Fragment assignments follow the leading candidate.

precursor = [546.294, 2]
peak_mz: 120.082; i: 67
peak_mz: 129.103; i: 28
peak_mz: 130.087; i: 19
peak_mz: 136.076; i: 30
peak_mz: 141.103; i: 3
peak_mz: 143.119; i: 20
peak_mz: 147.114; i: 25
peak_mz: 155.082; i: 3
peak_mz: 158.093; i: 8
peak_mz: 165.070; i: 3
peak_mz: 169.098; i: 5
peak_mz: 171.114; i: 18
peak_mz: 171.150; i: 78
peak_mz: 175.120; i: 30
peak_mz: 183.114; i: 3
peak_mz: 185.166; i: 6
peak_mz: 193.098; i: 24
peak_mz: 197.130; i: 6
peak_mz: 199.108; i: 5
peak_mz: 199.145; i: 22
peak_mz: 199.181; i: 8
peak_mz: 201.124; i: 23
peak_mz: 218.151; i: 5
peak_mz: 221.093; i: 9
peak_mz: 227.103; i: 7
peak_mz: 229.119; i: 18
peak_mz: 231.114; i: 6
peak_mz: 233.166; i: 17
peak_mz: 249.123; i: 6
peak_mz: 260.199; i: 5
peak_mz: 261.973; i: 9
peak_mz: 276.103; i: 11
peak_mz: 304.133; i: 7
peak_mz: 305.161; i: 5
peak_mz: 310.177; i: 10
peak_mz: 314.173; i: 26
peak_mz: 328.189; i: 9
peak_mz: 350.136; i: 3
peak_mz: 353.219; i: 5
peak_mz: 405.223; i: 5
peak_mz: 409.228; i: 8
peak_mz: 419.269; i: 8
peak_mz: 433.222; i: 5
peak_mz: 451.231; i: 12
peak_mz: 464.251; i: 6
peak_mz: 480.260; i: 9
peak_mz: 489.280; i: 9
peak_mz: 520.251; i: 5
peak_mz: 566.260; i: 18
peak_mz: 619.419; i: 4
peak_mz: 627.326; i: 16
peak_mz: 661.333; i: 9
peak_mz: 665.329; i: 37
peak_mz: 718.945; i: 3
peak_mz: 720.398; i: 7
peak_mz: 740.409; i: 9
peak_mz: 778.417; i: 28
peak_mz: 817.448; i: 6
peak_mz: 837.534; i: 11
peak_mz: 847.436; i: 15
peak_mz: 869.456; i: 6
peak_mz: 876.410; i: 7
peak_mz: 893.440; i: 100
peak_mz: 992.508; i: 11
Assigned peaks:
175.12,y1
451.23,y3
566.26,y4
665.33,y5
778.42,y6
893.44,y7
992.51,y8
199.15,b2
314.17,b3
158.09,y1-NH3
305.16,y2-NH3
433.22,y3-H2O
876.41,y7-NH3
171.15,a2
201.12,DI-CO internal
229.12,DI internal
328.19,VDI internal
120.08,immonium F
Top candidate: VVDIVDT[Formyl]FR
Estimated probability: 90%
Mods: formylation on T7 | Molecular formula: C49H78N12O16 | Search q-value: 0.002 | Residues whose order the peaks leave open: T7-F8

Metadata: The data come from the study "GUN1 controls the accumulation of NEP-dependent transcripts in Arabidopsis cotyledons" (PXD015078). Biological source: Arabidopsis thaliana. Conditions of this sample: strain: Col-0; genotype: wild type; material: seedlings (cotyledons); treatment: none (no lincomycin); time: 6 days after sowing; extract: soluble protein fraction. The proteins had been digested by trypsin. The experiment used Q Exactive as its mass spectrometer.